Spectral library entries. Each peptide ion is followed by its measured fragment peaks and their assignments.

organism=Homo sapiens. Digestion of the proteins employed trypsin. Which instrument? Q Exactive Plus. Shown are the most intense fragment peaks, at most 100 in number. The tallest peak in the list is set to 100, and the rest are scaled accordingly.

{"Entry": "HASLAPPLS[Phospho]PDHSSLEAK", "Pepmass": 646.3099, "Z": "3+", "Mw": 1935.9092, "peak_mz": [129.102,130.085,136.064,147.113,152.056,164.086,167.081,169.097,173.128,175.118,181.108,201.124,209.103,213.086,218.149,237.134,248.113,254.149,264.135,272.160,278.124,289.156,296.134,303.496,312.048,329.180,330.058,362.111,377.217,386.202,391.207,409.219,422.264,452.261,462.246,480.255,492.242,499.924,500.260,526.752,597.617,607.295,613.648,631.820,666.348,671.343,680.346,714.871,729.334,749.885,763.884,771.399,798.407,1262.635,1359.679], "y": [23,11,33,17,24,5,2,3,3,2,22,7,56,2,28,3,7,4,3,3,4,3,4,2,4,2,4,3,7,7,4,12,2,9,4,46,8,3,7,12,16,10,22,10,13,8,100,38,20,8,14,16,25,14,10], "label": ["y1-H2O","y1-NH3","","y1","","","","internal AP","","","a2","y2-NH3","b2","internal PD","y2","","","internal ASL-H2O","","internal ASL","b3-H2O","b6 2+","b3","","","y3-H2O","","","","y7 2+","b4-H2O","b4","","a5","b5-H2O","b5","y9 2+","","","y10-H3PO4 2+","","","precursor-H3PO4 3+","y12-H3PO4 2+","","","y13-H3PO4 2+","","y13 2+","","","y7","","y12-H3PO4","y13-H3PO4"]}
Confidence in the match: 99%